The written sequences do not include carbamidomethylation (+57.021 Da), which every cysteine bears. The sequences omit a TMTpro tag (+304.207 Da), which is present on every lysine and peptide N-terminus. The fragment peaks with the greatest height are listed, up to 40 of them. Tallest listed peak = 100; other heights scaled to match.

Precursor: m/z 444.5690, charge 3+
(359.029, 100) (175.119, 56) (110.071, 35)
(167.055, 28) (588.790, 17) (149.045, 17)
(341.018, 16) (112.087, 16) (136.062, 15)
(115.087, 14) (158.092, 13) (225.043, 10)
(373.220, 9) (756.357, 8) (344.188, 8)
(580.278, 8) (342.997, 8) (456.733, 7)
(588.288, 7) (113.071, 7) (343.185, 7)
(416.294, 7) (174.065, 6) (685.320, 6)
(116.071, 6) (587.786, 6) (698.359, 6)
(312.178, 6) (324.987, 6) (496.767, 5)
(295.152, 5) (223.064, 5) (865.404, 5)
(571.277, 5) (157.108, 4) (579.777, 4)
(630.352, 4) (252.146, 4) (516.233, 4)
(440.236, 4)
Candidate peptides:
- DRANMQHR | very high, 99%
Formula: C47[13C]7H91N19[15N]2O16S
Monoisotopic mass: 1330.6849 Da
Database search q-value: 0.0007
Order not fixed by the main ion series: none
Fragment ions:
(359.029, 100)(?) (175.119, 56)(y1) (110.071, 35)(imm. H)
(167.055, 28)(?) (588.790, 17)(?) (149.045, 17)(?)
(341.018, 16)(?) (112.087, 16)(imm. R-17) (136.062, 15)(?)
(115.087, 14)(?) (158.092, 13)(y1-17) (225.043, 10)(?)
(373.220, 9)(?) (756.357, 8)(y6) (344.188, 8)(?)
(580.278, 8)(?) (342.997, 8)(?) (456.733, 7)(y7^2+)
(588.288, 7)(?) (113.071, 7)(?) (343.185, 7)(?)
(416.294, 7)(?) (174.065, 6)(?) (685.320, 6)(y5)
(116.071, 6)(?) (587.786, 6)(?) (698.359, 6)(?)
(312.178, 6)(y2) (324.987, 6)(?) (496.767, 5)(?)
(295.152, 5)(y2-17) (223.064, 5)(?) (865.404, 5)(?)
(571.277, 5)(y4) (157.108, 4)(y1-18) (579.777, 4)(?)
(630.352, 4)(b3-17) (252.146, 4)(?) (516.233, 4)(?)
(440.236, 4)(y3)

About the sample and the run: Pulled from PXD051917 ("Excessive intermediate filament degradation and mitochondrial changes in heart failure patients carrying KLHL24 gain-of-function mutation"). Derived from Homo sapiens. Enzyme: trypsin. MS instrument: Orbitrap Exploris 480 | fragmentation: HCD.